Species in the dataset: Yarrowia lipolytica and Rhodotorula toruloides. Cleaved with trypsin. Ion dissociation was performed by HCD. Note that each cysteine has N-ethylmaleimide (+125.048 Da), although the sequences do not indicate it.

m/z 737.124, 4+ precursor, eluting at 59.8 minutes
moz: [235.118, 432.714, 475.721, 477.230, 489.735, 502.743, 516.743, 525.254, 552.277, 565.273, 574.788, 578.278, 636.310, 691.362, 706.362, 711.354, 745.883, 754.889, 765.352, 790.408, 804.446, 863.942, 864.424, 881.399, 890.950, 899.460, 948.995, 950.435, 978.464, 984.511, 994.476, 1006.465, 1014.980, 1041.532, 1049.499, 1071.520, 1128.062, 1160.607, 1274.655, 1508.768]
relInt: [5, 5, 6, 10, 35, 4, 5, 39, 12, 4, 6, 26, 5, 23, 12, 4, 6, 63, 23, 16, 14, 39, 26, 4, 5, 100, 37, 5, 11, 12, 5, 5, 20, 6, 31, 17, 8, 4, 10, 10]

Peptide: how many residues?
28 residues in total.

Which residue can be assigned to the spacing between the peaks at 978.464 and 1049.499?
The step is 71.035; alanine (A) has residue mass 71.037 and matches it.

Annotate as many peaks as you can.
477.230 y5, 578.278 y6 +T, 691.362 y7 +I, 804.446 y8 +L, 1160.607 y11 +ENI, 1274.655 y12 +N, 706.362 y13^2+ +H, 1508.768 y14 +P, 754.889 y14^2+, 790.408 y15^2+ +A, 863.942 y16^2+ +F, 899.460 y17^2+ +A, 948.995 y18^2+ +V, 984.511 y19^2+ +A, 1041.532 y20^2+ +N, 565.273 b5, 636.310 b6 +A, 765.352 b7 +E, 864.424 b8 +V, 432.714 b8^2+, 978.464 b9 +N, 489.735 b9^2+, 1049.499 b10 +A, 525.254 b10^2+, 574.788 b11^2+ +V, 1014.980 b19^2+, 1071.520 b20^2+ +I, 1128.062 b21^2+ +L, 745.883 y14-18^2+, 890.950 y17-17^2+, 516.743 b10-17^2+, 1006.465 b19-17^2+, 235.118 int(PH)

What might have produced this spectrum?
- VQAHEAEVNAVAFAPHNENILITGSADK | near certain, 99%

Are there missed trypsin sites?
Zero.

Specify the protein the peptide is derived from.
RHTO0S03e11672g1_1 (RHTO0S_03e11672g, A0A061AM70, Rhodotorula toruloides), residues 270 to 297 (shared; other genes: 2).

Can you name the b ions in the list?
b5, b6, b7, b8, b9, b10, b11, b19, b20 and b21.

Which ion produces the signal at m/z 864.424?
m/z 864.424 is due to b8, that is, the first 8 residues (VQAHEAEV), charge 1+.